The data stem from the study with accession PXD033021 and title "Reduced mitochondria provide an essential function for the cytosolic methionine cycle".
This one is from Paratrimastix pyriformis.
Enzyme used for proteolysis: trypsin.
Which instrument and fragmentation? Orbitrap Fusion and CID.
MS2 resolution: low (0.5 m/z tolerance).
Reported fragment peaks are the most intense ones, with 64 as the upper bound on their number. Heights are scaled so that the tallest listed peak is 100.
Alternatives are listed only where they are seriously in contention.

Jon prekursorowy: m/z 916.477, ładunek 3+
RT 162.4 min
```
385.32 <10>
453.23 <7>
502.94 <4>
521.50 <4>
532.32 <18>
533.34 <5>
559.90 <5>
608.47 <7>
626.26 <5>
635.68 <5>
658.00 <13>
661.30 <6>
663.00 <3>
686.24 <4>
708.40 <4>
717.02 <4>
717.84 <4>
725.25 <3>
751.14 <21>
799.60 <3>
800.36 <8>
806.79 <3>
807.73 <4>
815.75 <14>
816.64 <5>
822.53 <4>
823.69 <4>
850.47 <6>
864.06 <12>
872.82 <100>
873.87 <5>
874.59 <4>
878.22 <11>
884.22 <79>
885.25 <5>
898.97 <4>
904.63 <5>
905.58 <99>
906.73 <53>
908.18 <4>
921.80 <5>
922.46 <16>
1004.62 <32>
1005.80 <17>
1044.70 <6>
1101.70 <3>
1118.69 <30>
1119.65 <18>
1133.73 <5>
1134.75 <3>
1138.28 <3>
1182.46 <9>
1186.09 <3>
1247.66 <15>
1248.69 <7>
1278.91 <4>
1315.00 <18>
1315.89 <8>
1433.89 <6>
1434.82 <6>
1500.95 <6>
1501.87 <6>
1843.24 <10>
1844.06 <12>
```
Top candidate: (tmt)-TIQNNGFNPVWNEVPFEFPLR
Certainty: confident, 99%
Not ruled out: none
PTMs: a TMT 6/10/11-plex tag on the N-terminus; Formula: C126[13C]4H188N31[15N]O34; Bonds covered: 8 of 20; Protein: Phosphoinositide phospholipase C (PAPYR_2816, A0ABQ8UP53); Position in protein: 723-743; Organism: Paratrimastix pyriformis; Observed mass: 2746.409 Da; Stretches of unproven order: T1-N8, P9-V10, E13-V14, P15-F16, P19-R21
Fragment matches: 385.32 (y3+), 532.32 (y4+), 661.30 (y5+), 905.58 (y7+), 453.23 (y7++), 1133.73 (y9+), 1247.66 (y10+), 1433.89 (y11+), 815.75 (y13++), 1118.69 (b8+), 658.00 (b10++), 1500.95 (b11+), 751.14 (b11++), 922.46 (b14++), 1182.46 (b18++), 708.40 (y11-H2O++), 1101.70 (b8-NH3+), 872.82 (y14++ or b13++), 1004.62 (y8+ or b7+), 533.34 (y4+ 13C), 906.73 (y7+ 13C), 1119.65 (b8+ 13C), 1134.75 (y9+ 13C), 1248.69 (y10+ 13C), 1434.82 (y11+ 13C), 1501.87 (b11+ 13C)